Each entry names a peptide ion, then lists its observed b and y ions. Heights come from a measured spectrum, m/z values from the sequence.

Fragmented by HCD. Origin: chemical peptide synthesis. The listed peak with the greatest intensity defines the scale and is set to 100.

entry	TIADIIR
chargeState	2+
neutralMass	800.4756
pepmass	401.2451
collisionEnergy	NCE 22
mass/charge	norm. int.	Annotation
587.351	100	y5
215.139	19	b2
401.287	8	y3
516.314	8	y4
700.435	2	y6
175.119	1	y1
286.176	1	b3
350.721	1	y6(2+)

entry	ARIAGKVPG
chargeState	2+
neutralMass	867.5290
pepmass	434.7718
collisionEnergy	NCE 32
mass/charge	norm. int.	Annotation
173.092	100	y2
597.383	43	b6
696.452	33	b7
348.729	10	b7(2+)
469.288	5	b5
272.160	2	y3
412.267	2	b4
228.146	1	b2
397.256	1	b8(2+)

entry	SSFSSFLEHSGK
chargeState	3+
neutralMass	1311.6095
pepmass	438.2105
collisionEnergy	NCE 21
mass/charge	norm. int.	Annotation
569.780	100	y10(2+)
496.246	55	y9(2+)
175.071	23	b2
613.296	18	y11(2+)
452.730	17	y8(2+)
670.352	9	y6
557.268	8	y5
904.452	7	y8
409.214	6	y7(2+)
817.420	5	y7
428.225	4	y4
991.484	4	y9
291.166	3	y3
322.140	3	b3
335.680	1	y6(2+)

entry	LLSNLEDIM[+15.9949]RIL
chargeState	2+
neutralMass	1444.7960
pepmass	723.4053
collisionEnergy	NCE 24
mass/charge	norm. int.	Annotation
601.316	100	b10(2+)
905.476	100	y7
1219.635	94	y10
657.858	85	b11(2+)
227.175	76	b2
776.433	55	y6
610.321	42	y10(2+)
541.334	33	b5
548.323	33	y4
1018.560	30	y8
428.250	27	b4
401.287	24	y3
1132.603	24	y9
314.207	21	b3
661.407	21	y5
666.863	18	y11(2+)
670.377	12	b6
1201.625	12	b10
245.186	9	y2
785.404	9	b7
566.805	6	y9(2+)
898.488	6	b8
1045.523	6	b9
132.102	3	y1
509.784	3	y8(2+)
1332.719	3	y11

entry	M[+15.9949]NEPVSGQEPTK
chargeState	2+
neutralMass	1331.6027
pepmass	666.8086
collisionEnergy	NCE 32
mass/charge	norm. int.	Annotation
942.489	100	y9
262.086	46	b2
391.128	41	b3
746.368	29	y7
345.213	18	y3
659.336	11	y6
1071.532	10	y10
845.436	8	y8
471.748	7	y9(2+)
474.256	4	y4
1185.575	3	y11
147.113	2	y1
248.160	2	y2
488.181	1	b4
587.249	1	b5
602.314	1	y5

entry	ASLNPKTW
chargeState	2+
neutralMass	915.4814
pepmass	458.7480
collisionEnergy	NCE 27
mass/charge	norm. int.	Annotation
531.293	100	y4
645.336	46	y5
159.076	17	b2
306.145	16	y2
758.420	15	y6
434.240	12	y3
205.097	11	y1
386.203	8	b4
712.399	8	b7
323.171	7	y5(2+)
845.452	7	y7
379.713	5	y6(2+)
272.160	3	b3
423.229	3	y7(2+)
266.150	1	y4(2+)

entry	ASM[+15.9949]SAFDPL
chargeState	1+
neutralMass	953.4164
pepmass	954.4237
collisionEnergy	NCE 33
mass/charge	norm. int.	Annotation
229.155	100	y2
306.112	52	b3
464.181	41	b5
393.144	40	b4
344.182	21	y3
611.249	19	b6
726.276	19	b7
159.076	11	b2

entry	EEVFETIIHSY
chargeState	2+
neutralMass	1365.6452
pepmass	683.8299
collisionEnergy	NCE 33
mass/charge	norm. int.	Annotation
259.092	100	b2
406.172	95	y3
1009.499	48	y8
733.388	45	y6
862.430	38	y7
519.256	30	y4
358.161	21	b3
632.340	15	y5
1108.567	13	y9
269.113	9	y2
182.081	8	y1
634.272	1	b5

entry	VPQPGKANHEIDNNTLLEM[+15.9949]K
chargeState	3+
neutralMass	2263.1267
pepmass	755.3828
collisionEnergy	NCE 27
mass/charge	norm. int.	Annotation
970.481	100	y17(2+)
529.773	23	b10(2+)
325.187	20	b3
294.148	17	y2
586.315	17	b11(2+)
1093.519	13	y9
1206.604	13	y10
197.128	10	b2
423.191	10	y3
643.828	10	b12(2+)
921.479	10	b17(2+)
978.492	10	y8
986.000	10	b18(2+)
465.251	7	b9(2+)
536.275	7	y4
757.871	7	b14(2+)
864.937	7	b16(2+)
1034.510	7	y18(2+)
808.395	3	b15(2+)
929.495	3	b9
1083.036	3	y19(2+)

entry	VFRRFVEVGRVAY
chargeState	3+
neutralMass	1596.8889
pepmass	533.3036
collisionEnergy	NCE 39
mass/charge	norm. int.	Annotation
182.081	100	y1
664.378	100	y6
565.309	80	y5
793.420	66	y7
467.767	63	b7(2+)
280.177	54	b4(2+)
545.811	32	b9(2+)
253.118	26	y2
517.301	23	b8(2+)
892.489	20	y8
1039.557	17	y9
403.245	15	b3
598.333	15	y10(2+)
353.711	12	b5(2+)
247.144	8	b2
508.288	8	y4
559.346	6	b4
749.917	6	y12(2+)
673.396	5	b11(2+)
676.383	5	y11(2+)
202.126	3	b3(2+)
623.862	3	b10(2+)
1090.616	3	b9